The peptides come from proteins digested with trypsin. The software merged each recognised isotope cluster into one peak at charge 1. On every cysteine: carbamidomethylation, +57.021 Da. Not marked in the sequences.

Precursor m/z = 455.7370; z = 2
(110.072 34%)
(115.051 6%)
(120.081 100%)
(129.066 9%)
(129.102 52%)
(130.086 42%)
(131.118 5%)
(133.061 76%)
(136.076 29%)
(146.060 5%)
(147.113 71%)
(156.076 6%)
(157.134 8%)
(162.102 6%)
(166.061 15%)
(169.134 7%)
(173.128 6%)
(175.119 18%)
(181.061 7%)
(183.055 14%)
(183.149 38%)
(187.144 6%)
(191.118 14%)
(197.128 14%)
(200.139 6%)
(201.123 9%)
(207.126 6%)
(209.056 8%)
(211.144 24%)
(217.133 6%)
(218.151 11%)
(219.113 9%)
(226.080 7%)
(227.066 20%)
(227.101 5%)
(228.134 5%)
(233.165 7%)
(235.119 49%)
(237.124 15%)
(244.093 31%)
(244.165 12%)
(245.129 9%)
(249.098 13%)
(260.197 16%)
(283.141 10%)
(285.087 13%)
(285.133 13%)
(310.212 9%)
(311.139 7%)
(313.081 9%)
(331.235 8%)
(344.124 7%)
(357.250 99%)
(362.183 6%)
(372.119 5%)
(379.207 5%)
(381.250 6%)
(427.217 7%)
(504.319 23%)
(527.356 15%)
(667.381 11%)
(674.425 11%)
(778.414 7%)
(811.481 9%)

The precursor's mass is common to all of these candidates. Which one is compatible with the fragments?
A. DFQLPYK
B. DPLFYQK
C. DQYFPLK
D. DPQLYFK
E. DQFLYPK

Answer: C, DQYFPLK. Matched b and y ions: 1 for A, 1 for B, 6 for C, 1 for D and 4 for E.

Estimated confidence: 98%
Interpreted peaks: F immonium at 120.081; y1-H2O at 129.102; y1-NH3 at 130.086; Y immonium at 136.076; y1 at 147.113; internal PL-CO at 183.149; internal PL at 211.144; internal FP-CO at 217.133; b2-H2O at 226.080; b2-NH3 at 227.066; b2 at 244.093; internal FP at 245.129; y2 at 260.197; internal YF at 311.139; y3 at 357.250; y4 at 504.319; y5 at 667.381; y6-NH3 at 778.414